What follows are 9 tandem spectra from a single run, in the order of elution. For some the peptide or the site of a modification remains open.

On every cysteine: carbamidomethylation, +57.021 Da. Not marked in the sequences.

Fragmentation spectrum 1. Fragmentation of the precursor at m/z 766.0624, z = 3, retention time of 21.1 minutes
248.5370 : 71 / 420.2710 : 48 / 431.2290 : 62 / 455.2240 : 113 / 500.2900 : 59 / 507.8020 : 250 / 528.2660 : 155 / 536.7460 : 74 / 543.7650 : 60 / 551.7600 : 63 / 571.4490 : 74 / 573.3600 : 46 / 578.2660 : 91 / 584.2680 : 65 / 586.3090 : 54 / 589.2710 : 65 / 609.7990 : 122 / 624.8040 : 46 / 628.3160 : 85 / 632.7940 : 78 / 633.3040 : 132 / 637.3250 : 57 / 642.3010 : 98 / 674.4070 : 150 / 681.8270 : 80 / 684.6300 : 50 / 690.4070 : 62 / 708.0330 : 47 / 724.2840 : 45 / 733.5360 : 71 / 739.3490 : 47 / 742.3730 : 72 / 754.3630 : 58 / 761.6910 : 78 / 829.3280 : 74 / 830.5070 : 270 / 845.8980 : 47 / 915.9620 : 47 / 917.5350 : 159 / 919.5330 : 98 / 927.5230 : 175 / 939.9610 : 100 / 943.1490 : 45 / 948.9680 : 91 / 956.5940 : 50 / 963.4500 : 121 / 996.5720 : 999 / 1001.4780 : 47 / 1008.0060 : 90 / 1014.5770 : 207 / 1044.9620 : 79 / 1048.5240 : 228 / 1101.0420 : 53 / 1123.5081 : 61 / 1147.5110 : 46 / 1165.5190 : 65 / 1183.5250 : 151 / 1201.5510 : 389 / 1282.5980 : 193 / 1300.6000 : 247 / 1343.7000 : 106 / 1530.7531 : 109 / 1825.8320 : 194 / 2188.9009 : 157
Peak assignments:
573.3600: y5
674.4070: y6
830.5070: y8
917.5350: y9
1014.5770: y10
507.8020: y10++
1048.5240: y21++
1183.5250: b12
1282.5980: b13
996.5720: y10-H2O
948.9680: y19-NH3++
963.4500: b10-H2O
1165.5190: b12-H2O
632.7940: b13-H2O++
Rank 1: VTT[-18.0106]VASHTSDSDVPSGVTEVVVK (unlikely, 10%) or VTTVASHT[-18.0106]SDSDVPSGVTEVVVK (unlikely, 10%) or VTTVAS[-18.0106]HTSDSDVPSGVTEVVVK (unlikely, 5%) or VTTVASHTS[-18.0106]DSDVPSGVTEVVVK (unlikely, 5%)

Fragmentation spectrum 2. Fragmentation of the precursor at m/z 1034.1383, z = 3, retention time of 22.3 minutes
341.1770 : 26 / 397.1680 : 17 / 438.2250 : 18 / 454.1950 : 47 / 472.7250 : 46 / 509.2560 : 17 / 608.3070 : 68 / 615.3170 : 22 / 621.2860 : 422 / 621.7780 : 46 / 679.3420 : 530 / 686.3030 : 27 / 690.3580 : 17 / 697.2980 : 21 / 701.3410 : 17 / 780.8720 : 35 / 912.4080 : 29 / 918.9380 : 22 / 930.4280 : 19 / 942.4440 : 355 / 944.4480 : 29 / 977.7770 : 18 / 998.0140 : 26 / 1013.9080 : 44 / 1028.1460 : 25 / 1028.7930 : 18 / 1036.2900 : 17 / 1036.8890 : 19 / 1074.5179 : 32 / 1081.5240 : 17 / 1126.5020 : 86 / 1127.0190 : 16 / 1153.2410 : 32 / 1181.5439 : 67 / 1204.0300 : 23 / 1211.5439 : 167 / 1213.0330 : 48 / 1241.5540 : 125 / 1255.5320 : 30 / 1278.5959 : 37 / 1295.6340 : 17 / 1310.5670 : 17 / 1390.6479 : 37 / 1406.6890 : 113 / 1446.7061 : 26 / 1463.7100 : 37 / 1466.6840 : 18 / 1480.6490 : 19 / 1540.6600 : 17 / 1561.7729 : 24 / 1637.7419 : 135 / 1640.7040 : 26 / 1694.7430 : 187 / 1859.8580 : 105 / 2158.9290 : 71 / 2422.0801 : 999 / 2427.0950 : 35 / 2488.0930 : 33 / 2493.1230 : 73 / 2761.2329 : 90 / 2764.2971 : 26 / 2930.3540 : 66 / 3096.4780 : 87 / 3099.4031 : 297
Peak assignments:
701.3410: y7
942.4440: y10
1241.5540: y13
621.2860: y13++
1540.6600: y16
1637.7419: y17
1694.7430: y18
1126.5020: y23++
2422.0801: y25
1211.5439: y25++
2493.1230: y26
2930.3540: y31
341.1770: b4
608.3070: b7
679.3420: b8
1074.5179: b12
1278.5959: b14
1406.6890: b15
1463.7100: b16
1859.8580: b20
2158.9290: b23
1028.1460: precursor-H2O+++
Rank 1: GLP[+15.9949]GPP[+15.9949]GAP[+15.9949]GPQGFQGPP[+15.9949]GEP[+15.9949]GEP[+15.9949]GASGPMGPR (unlikely, 35%)

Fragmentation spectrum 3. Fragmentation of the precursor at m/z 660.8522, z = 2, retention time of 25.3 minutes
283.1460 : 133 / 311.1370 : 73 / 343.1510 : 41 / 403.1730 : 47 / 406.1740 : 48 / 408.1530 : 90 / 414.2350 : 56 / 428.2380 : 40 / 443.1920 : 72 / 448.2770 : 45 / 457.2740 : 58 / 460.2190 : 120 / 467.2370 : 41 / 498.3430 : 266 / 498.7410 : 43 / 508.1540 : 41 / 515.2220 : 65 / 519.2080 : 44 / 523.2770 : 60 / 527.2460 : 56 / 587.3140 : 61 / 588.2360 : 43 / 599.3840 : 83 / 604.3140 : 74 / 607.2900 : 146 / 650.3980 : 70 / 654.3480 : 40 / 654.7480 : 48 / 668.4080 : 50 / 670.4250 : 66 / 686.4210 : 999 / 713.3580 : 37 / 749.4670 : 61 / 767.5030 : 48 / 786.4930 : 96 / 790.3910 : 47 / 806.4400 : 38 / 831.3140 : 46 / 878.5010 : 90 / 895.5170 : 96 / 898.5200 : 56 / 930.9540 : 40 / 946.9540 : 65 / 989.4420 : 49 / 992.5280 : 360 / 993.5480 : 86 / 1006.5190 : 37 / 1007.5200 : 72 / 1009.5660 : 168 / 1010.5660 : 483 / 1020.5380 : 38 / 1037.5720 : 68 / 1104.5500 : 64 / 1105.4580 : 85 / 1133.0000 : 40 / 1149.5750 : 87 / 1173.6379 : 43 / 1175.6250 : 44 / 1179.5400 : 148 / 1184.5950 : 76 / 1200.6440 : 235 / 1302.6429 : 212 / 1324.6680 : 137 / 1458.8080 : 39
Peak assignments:
498.3430: y4
599.3840: y5
686.4210: y6
457.2740: y8++
1010.5660: y9
587.3140: y10++
311.1370: b2
408.1530: b3
668.4080: y6-H2O
283.1460: a2
Rank 1: FYN[-17.0265]QVSTPLLR (likely, 65%) or FYNQ[-17.0265]VSTPLLR (unlikely, 10%)

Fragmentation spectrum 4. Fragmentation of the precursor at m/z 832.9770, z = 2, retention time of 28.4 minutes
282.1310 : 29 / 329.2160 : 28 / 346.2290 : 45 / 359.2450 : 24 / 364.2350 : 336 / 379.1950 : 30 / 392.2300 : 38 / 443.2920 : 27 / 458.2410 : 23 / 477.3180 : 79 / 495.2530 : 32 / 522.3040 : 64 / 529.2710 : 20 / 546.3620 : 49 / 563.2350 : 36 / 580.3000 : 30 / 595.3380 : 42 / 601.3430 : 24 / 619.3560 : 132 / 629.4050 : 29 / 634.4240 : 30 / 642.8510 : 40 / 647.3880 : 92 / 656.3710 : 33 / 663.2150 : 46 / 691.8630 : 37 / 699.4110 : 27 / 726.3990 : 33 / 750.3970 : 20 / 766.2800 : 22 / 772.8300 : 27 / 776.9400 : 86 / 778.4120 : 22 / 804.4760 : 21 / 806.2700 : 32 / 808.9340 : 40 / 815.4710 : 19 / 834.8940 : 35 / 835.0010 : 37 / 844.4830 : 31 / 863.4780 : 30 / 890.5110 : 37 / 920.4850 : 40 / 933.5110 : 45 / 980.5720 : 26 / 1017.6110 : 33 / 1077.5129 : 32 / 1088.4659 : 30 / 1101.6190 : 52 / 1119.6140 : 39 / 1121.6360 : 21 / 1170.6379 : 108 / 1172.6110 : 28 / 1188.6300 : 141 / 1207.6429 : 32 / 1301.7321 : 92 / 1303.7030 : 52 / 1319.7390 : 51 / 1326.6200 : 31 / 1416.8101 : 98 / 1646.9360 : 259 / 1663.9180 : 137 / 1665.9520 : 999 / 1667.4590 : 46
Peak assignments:
359.2450: y3
522.3040: y4
619.3560: y5
890.5110: y8
1119.6140: y10
1188.6300: y11
1301.7321: y12
364.2350: b3
477.3180: b4
647.3880: b6
933.5110: b9
1170.6379: y11-H2O
642.8510: y12-NH3++
Rank 1: IHLIS[-18.0106]TQSAIPYALR (possible, 50%) or IHLIST[-18.0106]QSAIPYALR (possible, 40%)
Protein match: Fibrinogen gamma chain (FGG, P02679)

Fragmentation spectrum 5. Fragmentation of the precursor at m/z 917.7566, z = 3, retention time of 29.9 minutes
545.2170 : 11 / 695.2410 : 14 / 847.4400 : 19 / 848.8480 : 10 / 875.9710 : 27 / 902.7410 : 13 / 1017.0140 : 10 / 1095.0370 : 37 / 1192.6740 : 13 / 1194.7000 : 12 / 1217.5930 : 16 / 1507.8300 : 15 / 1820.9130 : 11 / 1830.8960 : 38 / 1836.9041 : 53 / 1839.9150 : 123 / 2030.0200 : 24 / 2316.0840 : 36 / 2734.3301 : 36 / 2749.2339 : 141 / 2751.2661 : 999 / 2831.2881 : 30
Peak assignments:
1192.6740: y11
1507.8300: y14
875.9710: y16++
1095.0370: y19++
2751.2661: precursor
Rank 1: N[+0.9840]GFDQCDYGWLSDASVRHPVTVAR (possible, 55%)

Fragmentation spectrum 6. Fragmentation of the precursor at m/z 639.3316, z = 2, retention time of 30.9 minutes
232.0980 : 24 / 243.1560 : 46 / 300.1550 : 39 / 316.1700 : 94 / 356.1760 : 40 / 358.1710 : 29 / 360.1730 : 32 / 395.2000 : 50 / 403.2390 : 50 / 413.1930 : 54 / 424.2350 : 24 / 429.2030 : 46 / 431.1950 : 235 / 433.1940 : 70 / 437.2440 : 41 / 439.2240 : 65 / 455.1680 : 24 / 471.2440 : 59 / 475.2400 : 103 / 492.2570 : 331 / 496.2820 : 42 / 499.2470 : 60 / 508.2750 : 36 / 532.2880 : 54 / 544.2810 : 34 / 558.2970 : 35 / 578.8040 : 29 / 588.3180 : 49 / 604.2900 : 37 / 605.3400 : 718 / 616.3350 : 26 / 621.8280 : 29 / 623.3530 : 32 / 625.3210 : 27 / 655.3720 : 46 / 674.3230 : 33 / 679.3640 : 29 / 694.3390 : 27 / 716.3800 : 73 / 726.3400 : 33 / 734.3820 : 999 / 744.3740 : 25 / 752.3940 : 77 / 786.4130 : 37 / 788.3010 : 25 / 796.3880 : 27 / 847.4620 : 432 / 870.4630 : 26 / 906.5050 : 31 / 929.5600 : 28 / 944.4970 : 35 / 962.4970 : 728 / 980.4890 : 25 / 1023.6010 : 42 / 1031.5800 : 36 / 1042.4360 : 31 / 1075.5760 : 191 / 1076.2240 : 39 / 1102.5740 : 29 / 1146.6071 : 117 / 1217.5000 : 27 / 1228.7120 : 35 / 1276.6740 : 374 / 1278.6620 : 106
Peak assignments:
492.2570: y4
605.3400: y5
734.3820: y6
847.4620: y7
424.2350: y7++
962.4970: y8
1075.5760: y9
1146.6071: y10
316.1700: b3
431.1950: b4
544.2810: b5
786.4130: b7
588.3180: y5-NH3
716.3800: y6-H2O
944.4970: y8-H2O
413.1930: b4-H2O
300.1550: internal ALD
471.2440: internal LDIE
Rank 1: MALDIEIAT[-18.0106]YR (likely, 75%)

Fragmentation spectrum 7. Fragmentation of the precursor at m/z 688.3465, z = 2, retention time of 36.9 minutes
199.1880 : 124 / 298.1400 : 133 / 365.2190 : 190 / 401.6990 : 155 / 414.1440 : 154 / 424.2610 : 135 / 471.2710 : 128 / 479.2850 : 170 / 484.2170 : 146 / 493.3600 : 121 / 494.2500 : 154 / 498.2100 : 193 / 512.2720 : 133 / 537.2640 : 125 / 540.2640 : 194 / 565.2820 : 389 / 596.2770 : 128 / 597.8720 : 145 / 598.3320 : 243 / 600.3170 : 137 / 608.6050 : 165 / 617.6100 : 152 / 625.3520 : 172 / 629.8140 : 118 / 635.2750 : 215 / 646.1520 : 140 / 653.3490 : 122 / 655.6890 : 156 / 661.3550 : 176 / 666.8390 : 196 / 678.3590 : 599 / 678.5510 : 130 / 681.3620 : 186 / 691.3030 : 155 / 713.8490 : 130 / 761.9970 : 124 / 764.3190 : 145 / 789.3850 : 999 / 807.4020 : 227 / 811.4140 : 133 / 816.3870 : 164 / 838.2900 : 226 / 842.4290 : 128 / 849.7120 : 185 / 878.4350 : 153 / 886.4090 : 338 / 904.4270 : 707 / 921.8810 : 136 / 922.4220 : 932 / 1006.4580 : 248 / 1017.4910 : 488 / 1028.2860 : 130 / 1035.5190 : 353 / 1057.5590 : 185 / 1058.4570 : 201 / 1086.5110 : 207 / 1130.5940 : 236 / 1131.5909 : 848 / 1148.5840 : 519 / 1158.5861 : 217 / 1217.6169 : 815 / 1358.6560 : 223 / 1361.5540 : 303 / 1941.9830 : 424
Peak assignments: nothing assigned
Rank 1: unassigned

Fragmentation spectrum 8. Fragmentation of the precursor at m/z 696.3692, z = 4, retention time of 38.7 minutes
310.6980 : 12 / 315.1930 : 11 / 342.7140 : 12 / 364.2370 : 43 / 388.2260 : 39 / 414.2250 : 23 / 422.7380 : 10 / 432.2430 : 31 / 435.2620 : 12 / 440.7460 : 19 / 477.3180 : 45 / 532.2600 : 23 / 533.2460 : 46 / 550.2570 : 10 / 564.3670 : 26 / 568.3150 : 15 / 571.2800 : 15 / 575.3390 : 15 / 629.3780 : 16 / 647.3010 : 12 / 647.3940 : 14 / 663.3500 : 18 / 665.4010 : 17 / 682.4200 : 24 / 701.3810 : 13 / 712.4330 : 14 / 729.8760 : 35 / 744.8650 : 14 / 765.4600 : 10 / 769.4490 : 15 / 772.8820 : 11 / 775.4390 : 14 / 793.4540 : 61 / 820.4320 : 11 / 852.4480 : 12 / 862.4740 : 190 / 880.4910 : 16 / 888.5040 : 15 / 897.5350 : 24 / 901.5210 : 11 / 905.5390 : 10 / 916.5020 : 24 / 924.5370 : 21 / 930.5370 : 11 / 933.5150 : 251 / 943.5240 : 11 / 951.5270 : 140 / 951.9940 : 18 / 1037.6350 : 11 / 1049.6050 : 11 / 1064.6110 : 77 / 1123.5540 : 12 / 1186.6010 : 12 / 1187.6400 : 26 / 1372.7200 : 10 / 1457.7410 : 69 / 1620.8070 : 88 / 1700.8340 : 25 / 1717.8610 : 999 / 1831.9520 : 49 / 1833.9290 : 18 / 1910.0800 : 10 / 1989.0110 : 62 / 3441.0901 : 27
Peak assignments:
533.2460: y4
729.8760: y12++
1831.9520: y15
951.9940: y16++
364.2370: b3
477.3180: b4
665.4010: b6
793.4540: b7
880.4910: b8
440.7460: b8++
951.5270: b9
1064.6110: b10
1700.8340: y14-H2O
647.3940: b6-H2O
775.4390: b7-H2O
388.2260: b7-H2O++
862.4740: b8-H2O
432.2430: b8-NH3++
933.5150: b9-H2O
765.4600: a7
Rank 1: IHLISTQSAIPYALRVELEDWN[+0.9840]GR (unlikely, 35%)

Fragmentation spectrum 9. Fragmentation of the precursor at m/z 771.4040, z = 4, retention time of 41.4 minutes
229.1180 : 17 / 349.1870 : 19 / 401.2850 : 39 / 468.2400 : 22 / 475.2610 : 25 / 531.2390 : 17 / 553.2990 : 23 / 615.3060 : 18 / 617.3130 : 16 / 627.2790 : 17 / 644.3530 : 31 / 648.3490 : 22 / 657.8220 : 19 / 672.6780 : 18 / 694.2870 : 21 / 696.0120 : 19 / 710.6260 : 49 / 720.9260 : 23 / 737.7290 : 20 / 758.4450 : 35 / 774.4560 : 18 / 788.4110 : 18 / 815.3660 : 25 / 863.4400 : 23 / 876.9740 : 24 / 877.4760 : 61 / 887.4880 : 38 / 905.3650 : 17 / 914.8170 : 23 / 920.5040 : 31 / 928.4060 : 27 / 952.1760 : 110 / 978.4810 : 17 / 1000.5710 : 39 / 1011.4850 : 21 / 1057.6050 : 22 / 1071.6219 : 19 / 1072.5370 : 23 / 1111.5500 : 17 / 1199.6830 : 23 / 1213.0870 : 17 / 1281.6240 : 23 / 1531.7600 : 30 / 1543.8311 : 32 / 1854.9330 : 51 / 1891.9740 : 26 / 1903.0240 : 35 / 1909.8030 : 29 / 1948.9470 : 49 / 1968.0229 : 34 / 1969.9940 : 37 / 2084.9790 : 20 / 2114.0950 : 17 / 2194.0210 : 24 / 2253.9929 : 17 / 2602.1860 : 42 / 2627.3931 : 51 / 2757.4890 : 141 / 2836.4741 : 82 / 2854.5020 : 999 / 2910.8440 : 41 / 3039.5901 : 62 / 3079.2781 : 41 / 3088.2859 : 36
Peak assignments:
401.2850: y3
758.4450: y6
887.4880: y7
1000.5710: y8
1071.6219: y9
1199.6830: y10
720.9260: y12++
2757.4890: y23
2854.5020: y24
952.1760: y24+++
229.1180: b2
1903.0240: y16-H2O
2836.4741: y24-H2O
Rank 1: DLPETLNELHLDHN[+0.9840]KIQAIELEDLLR (possible, 40%) or DLPETLN[+0.9840]ELHLDHNKIQAIELEDLLR (unlikely, 35%) or DLPETLNELHLDHNKIQAIELEDLLR at M+1 (unlikely, 5%)

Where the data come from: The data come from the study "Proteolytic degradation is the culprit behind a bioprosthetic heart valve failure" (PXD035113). The sample is from Homo sapiens. The study asks which factors drive structural valve deterioration of bioprosthetic heart valves fixed with ethylene glycol diglycidyl ether (EGDE) instead of glutaraldehyde. Proteomes of EGDE-treated bioprosthetic valves explanted because of structural valve deterioration were compared with native aortic valves excised for calcific aortic valve disease. Digestion was done with trypsin. Acquisition instrument: maXis.